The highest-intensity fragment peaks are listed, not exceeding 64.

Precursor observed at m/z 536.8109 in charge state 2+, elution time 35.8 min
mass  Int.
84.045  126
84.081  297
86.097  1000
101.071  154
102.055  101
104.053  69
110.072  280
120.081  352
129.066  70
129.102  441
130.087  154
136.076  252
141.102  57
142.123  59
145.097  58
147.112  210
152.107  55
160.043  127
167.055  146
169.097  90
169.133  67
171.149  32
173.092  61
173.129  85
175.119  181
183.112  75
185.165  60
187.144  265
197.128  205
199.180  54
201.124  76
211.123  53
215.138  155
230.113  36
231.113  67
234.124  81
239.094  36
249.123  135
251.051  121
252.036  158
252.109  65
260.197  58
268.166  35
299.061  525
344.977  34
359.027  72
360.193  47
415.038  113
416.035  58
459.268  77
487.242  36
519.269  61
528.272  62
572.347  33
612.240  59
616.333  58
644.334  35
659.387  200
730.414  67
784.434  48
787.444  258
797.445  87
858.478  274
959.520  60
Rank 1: ITAGASLVNAR
Estimated probability: 50%
Competing matches: LTAGASLVNAR, probability 50%
The I/L forms fit the peaks equally well.
Ion assignments, assuming the first: Imm-L/I at 86.097, y(1) at 175.119, a(2) at 187.144, b(2)-H2O at 197.128, b(2) at 215.138, internal TAG at 230.113, b(3)-H2O at 268.166, y(3) at 360.193, y(4) at 459.268, y(5) at 572.347, y(6) at 659.387, y(7) at 730.414, y(8) at 787.444, y(9) at 858.478, y(10) at 959.520

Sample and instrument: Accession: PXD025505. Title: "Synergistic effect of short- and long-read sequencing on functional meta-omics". Recorded for this sample: organism: human gut metagenome; material: feces; clinical group: healthy; extract: protein fraction from sequential DNA/RNA/protein extraction, in-gel tryptic digest. Proteins were proteolysed with trypsin. Spectra were acquired on Q Exactive HF.